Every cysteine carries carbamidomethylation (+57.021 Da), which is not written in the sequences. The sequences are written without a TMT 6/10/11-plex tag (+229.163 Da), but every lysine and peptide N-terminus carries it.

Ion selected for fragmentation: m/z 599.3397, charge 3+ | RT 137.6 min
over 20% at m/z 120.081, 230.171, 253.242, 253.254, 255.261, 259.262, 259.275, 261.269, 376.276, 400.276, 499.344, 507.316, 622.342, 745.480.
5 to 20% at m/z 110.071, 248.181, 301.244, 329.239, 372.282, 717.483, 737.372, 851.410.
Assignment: VAVVFVTNDDMK, 99%
Modifications: only the fixed ones
Chemical formula: C75[13C]8H136N16[15N]2O23S
Monoisotopic mass: 1794.9956 Da
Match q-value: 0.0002
Protein's organism: Mytilus galloprovincialis
Precursor neutral mass: 1794.997 Da
Interpreted peaks: 120.081 [immonium F] | 230.171 [cleaved tag] | 301.244 [a1] | 329.239 [b1] | 372.282 [a2] | 376.276 [y1] | 400.276 [b2] | 499.344 [b3] | 507.316 [y2] | 622.342 [y3] | 717.483 [a5] | 737.372 [y4] | 745.480 [b5] | 851.410 [y5]

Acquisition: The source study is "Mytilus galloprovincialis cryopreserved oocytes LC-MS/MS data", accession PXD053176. Sample origin: Mytilus galloprovincialis. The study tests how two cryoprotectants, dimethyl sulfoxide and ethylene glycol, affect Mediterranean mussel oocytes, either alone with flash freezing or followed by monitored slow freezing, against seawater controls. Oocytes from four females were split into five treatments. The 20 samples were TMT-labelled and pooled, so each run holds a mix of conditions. The sample: material: oocytes; multiplexed conditions: seawater control, DMSO 1.5 M, ethylene glycol 1.5 M, each cryoprotectant with flash freezing or monitored slow freezing; fraction: 6. The protein sample was treated with trypsin for digestion. Mass spectrometer used: LTQ Orbitrap Elite.